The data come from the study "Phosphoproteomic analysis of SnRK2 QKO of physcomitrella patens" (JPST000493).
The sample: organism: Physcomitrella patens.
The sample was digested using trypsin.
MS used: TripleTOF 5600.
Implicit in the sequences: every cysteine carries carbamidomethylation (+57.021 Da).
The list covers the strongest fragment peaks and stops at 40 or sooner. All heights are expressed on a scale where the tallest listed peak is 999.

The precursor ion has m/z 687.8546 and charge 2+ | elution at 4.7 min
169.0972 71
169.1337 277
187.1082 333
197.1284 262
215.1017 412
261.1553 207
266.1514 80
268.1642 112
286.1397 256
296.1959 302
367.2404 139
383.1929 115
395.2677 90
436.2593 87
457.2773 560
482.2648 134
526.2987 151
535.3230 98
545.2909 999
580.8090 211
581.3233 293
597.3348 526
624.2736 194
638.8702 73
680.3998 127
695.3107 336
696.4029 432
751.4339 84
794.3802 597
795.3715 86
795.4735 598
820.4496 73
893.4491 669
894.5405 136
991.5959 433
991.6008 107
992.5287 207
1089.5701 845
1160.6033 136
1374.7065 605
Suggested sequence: DVAPVVVAS(ph)PVNK (99%)
Mods: phosphorylation on S9 | Formula: C58H100N15O21P | Theoretical neutral mass: 1373.6956 Da | Mass error: -0.7 ppm | Share of listed intensity explained: 95% | Bonds covered: 9 of 12 | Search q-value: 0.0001 | Measured neutral mass: 1373.695 Da
Matched peaks:
  545.2909 y10^2
  1089.5701 y10
  893.4491 y8
  1374.7065 precursor
  795.4735 y8-98
  794.3802 y7
  457.2773 y4
  597.3348 y6-98
  991.5959 y10-98
  696.4029 y7-98
  215.1017 b2
  695.3107 y6
  187.1082 a2
  296.1959 internal-PVV
  581.3233 b6
  169.1337 internal-PV-28
  197.1284 internal-PV
  286.1397 b3
  580.8090 y11^2
  992.5287 y9
  261.1553 y2
  624.2736 y5
  526.2987 y5-98
  894.5405 y9-98
  1160.6033 y11
  482.2648 b5
  680.3998 b7
  383.1929 b4
  268.1642 internal-VAP
  395.2677 internal-PVVV
  751.4339 b8
  820.4496 b9-98
  638.8702 precursor-98^2
  169.0972 internal-AP